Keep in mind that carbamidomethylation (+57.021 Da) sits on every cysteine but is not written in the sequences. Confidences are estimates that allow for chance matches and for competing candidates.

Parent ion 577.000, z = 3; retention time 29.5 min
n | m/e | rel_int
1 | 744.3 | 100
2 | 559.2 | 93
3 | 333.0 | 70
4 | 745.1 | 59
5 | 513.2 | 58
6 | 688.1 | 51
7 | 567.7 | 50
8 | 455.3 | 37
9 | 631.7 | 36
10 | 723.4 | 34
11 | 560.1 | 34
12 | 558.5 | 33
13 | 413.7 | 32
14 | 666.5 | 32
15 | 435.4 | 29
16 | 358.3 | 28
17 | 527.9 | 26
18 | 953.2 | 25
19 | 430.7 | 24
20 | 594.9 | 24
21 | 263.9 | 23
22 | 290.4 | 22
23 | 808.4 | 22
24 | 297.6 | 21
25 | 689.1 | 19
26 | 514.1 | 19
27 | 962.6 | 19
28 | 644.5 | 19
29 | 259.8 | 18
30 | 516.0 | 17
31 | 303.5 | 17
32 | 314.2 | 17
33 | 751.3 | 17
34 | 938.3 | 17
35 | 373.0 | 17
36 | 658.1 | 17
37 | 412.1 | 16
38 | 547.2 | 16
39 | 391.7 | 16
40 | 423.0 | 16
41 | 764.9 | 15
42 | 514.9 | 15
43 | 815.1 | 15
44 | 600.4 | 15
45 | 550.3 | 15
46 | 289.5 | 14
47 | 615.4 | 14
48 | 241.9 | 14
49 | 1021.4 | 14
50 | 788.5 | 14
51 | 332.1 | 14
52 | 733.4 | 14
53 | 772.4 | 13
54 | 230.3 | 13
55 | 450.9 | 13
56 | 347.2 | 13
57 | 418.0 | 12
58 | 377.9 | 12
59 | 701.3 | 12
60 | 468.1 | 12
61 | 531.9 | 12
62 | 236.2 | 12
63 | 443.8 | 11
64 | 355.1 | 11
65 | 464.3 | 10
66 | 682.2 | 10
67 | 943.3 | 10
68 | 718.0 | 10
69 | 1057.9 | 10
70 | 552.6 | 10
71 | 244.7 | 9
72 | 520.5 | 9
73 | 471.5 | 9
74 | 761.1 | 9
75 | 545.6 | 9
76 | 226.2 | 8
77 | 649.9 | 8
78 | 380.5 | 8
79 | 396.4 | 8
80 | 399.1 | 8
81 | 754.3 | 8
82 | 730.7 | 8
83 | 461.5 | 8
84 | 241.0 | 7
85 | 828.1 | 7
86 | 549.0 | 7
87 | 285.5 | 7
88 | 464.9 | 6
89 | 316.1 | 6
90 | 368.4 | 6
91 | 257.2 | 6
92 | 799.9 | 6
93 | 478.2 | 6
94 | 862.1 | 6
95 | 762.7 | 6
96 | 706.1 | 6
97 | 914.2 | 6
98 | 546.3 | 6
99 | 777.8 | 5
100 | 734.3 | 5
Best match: IQLIGTKLTSGQGIGDK
Confidence: 95%
Chemical formula: C75H133N21O25 | Bond coverage: 7 of 16 | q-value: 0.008 | Organism: Trichococcus patagoniensis | Neutral mass: 1727.978 Da
Assigned peaks: y15^2+ at 744.3; y14^2+ at 688.1; y13^2+ at 631.7; y16^2+ at 808.4; b7^2+ at 377.9; b3 at 355.1; y11^2+ at 552.6; b14^2+ at 706.1

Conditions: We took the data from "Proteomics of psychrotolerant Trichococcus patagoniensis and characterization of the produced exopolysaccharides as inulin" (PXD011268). Organism of origin: Trichococcus patagoniensis. Conditions of this sample: strain: DSM 18806T; material: cells; treatment: growth at 30 °C; extract: French press lysate, in-gel tryptic digest; fraction: gel slice b. The proteins were cleaved with trypsin. Spectra were recorded on LTQ Orbitrap using CID fragmentation. Expect fragment mass errors of up to 0.5 m/z.